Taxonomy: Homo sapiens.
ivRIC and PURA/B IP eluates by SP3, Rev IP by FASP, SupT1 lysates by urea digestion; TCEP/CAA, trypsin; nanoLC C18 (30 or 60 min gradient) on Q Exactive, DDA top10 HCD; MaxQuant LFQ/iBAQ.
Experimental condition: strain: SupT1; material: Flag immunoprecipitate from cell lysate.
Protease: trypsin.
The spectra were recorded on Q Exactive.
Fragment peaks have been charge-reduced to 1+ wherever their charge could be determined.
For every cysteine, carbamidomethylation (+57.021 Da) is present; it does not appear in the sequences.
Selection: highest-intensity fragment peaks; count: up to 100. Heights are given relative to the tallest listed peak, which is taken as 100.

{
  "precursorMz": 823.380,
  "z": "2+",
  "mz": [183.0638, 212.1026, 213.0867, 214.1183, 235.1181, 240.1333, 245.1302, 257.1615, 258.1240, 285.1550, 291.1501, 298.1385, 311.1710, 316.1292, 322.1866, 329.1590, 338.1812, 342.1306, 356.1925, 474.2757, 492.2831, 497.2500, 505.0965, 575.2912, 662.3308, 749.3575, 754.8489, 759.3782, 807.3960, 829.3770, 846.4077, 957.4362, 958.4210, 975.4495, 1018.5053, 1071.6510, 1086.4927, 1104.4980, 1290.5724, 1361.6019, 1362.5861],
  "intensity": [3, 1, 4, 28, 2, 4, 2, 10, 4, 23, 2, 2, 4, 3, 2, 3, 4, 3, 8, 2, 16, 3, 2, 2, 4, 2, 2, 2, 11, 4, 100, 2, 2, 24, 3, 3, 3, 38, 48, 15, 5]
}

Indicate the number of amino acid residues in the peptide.
17 amino acid residues.

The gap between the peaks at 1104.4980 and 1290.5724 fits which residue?
The residue matching the gap of 186.0744 is tryptophan (W), residue mass 186.0793.

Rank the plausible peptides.
AAAAAWEEPSSGNGTAR, high

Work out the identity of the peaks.
b3 = 214.1183; a4 = 257.1615; int. AW = 258.1240; b4 = 285.1550; int. WE = 316.1292; int. AAW = 329.1590; b5-H2O = 338.1812; b5 = 356.1925; y6 = 575.2912; y7 = 662.3308; y8 = 749.3575; y9-NH3 = 829.3770; y9 = 846.4077; y10-H2O = 957.4362; y10-NH3 = 958.4210; y10 = 975.4495; y11-H2O = 1086.4927; y11 = 1104.4980; y12 = 1290.5724; y13 = 1361.6019

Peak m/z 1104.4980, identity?
mz=1104.4980; ion=y11; description=the last 11 residues (EEPSSGNGTAR), charge 1+

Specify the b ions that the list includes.
b3, b4 and b5.

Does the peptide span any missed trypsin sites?
Zero missed sites.

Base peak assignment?
The annotation at m/z 846.4077 is y9, which stands for the last 9 residues (PSSGNGTAR), charge 1+.